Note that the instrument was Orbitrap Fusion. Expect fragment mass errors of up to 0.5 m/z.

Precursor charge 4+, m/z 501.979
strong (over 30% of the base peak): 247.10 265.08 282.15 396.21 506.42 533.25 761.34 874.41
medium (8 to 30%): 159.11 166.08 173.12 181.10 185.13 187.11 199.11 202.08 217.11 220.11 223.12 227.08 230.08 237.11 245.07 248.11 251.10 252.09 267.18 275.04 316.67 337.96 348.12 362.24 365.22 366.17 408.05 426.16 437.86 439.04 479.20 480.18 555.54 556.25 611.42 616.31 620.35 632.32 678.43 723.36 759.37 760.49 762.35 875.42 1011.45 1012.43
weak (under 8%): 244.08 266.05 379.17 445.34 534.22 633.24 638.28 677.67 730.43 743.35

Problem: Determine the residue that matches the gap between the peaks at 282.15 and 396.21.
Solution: Spacing 114.06 -> asparagine (N), residue mass 114.04.

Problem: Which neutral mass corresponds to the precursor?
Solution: It is 2003.887 Da, since (m/z − 1.00728) × 4 gives that value.

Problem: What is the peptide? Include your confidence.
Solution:
  EYEDNDEVHIEVHNPR(+10.01) (0.99)

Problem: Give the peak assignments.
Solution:
y1: 185.13
y2: 282.15
y3: 396.21
y4: 533.25
y4^2: 267.18
y5: 632.32
y5^2: 316.67
y6: 761.34
y7: 874.41
y7^2: 437.86
y8: 1011.45
y8^2: 506.42
y9^2: 556.25
y10^2: 620.35
y11^2: 677.67
y3-NH3: 379.17
y6-H2O: 743.35
b2-H2O: 275.04
a2: 265.08
y4 isotope: 534.22
y6 isotope: 762.35
y7 isotope: 875.42
y8 isotope: 1012.43

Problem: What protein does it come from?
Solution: Cleavage and polyadenylation specificity factor subunit 3 (CPSF3, Q9UKF6), residues 434 to 449.

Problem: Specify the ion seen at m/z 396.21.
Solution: The ion at m/z 396.21 is y3, corresponding to the last 3 residues (NPR), charge 1+.

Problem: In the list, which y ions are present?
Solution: y1, y2, y3, y4, y5, y6, y7, y8, y9, y10 and y11.